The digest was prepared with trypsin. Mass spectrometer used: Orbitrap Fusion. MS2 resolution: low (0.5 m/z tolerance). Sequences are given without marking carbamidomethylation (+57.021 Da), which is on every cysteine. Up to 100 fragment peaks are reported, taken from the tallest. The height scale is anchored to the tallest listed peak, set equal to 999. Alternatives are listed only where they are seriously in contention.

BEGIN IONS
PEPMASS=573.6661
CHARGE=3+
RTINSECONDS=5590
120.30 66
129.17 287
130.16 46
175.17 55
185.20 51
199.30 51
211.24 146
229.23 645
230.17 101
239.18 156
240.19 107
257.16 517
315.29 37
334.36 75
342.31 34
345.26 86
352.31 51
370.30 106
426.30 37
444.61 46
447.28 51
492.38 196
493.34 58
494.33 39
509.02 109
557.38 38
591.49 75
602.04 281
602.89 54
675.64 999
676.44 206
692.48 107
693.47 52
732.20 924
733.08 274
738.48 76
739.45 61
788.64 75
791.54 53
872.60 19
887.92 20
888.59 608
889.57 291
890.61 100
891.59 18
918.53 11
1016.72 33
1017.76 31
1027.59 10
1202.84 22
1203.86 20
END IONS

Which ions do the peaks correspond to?
675.64 y12++, 732.20 y13++, 229.23 a2, 888.59 y8, 257.16 b2, 889.57 y8 iso1, 129.17 b2++, 602.04 y11++, 492.38 y4, 239.18 b2-H2O, 509.02 y9++, 692.48 y6, 370.30 b3, 345.26 y3, 591.49 y5, 788.64 y14++, 493.34 y4 iso1, 175.17 y1, 791.54 y7, 693.47 y6 iso1, 352.31 b3-H2O, 342.31 a3, 1016.72 y9, 1202.84 y11, 1203.86 y11 iso1, 1027.59 b9

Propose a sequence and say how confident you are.
(ac)-TLLFGEKPVTVFGIR 0.90